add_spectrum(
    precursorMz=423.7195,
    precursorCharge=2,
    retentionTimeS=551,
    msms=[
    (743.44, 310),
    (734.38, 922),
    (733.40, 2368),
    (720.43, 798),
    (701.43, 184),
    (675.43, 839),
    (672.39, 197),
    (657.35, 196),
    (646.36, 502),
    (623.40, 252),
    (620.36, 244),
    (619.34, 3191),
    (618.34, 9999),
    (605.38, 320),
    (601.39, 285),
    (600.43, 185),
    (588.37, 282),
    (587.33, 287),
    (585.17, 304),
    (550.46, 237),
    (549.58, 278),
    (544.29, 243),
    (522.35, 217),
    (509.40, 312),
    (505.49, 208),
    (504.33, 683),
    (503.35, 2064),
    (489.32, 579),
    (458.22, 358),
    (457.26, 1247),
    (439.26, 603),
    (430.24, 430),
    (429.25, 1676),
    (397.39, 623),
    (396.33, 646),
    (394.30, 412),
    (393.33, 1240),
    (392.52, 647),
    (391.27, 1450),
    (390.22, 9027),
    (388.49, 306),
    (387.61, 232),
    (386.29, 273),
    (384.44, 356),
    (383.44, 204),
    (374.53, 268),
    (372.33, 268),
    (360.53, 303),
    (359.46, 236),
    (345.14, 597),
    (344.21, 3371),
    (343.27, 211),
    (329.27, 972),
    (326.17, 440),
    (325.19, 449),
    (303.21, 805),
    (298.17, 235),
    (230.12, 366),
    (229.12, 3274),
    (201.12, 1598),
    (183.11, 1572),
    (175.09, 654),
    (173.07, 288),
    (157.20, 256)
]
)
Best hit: LDDISQR (prob. 99%)
Precursor mass error: +0.2 ppm; Measured neutral mass: 845.424 Da
Fragment matches:
618.34: y5
390.22: y3
344.21: b3
229.12: b2
619.34: y5 iso1
733.40: y6
503.35: y4
429.25: a4
201.12: a2
391.27: y3 iso1
457.26: b4
734.38: y6 iso1
303.21: y2
504.33: y4 iso1
175.09: y1
439.26: b4-H2O
458.22: b4 iso1
544.29: b5
672.39: b6
600.43: y5-H2O

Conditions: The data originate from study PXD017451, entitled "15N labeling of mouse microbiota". Sample conditions: organism: Mus musculus gut microbiota; material: stool; treatment: 15N-labelled diet; mixture: labelled sample plus unlabelled day 0 reference. The protein sample was treated with trypsin for digestion. Setup: LTQ Orbitrap Elite, CID. Low-resolution MS/MS; allow 0.5 m/z on fragment masses.